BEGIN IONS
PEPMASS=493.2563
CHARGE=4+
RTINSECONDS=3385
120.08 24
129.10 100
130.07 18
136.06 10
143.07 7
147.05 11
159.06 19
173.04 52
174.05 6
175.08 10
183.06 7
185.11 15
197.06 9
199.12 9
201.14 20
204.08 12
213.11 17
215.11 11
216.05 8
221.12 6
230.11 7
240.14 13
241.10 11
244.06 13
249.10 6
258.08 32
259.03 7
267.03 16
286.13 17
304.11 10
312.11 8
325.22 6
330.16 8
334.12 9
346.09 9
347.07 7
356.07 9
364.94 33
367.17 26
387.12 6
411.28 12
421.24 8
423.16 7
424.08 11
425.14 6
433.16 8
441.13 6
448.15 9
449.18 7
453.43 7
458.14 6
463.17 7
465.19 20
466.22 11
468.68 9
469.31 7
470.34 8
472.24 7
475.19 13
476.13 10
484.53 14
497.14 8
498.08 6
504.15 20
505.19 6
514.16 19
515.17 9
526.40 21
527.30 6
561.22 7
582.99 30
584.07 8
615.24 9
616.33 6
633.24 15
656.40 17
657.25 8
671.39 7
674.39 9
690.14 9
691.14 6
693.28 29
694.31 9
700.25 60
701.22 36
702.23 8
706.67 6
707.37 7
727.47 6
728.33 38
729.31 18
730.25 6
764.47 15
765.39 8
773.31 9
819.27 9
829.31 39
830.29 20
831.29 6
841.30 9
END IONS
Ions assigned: 120.08 -> imm F; 173.04 -> a2; 175.08 -> y1; 201.14 -> b2; 312.11 -> b3-18; 330.16 -> b3; 497.14 -> y3; 526.40 -> y8^2+; 582.99 -> y9^2+; 656.40 -> y10^2+; 693.28 -> y5; 694.31 -> y5 isotope; 728.33 -> b13-18^2+; 764.47 -> y12^2+
Matches:
* TVELDTFLDDKPVQH(+57.02)R (more likely than not, 75%)
Precursor neutral mass: 1968.996 Da

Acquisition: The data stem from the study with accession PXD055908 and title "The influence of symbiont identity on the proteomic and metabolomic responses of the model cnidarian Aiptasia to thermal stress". Sample source (organism): Exaiptasia diaphana. Sample details: material: host tissue fraction (symbionts removed). Digest: trypsin. The instrument was Orbitrap Fusion Lumos, and the fragmentation method was HCD. Fragments were measured at unit resolution, so match them within 0.5 m/z.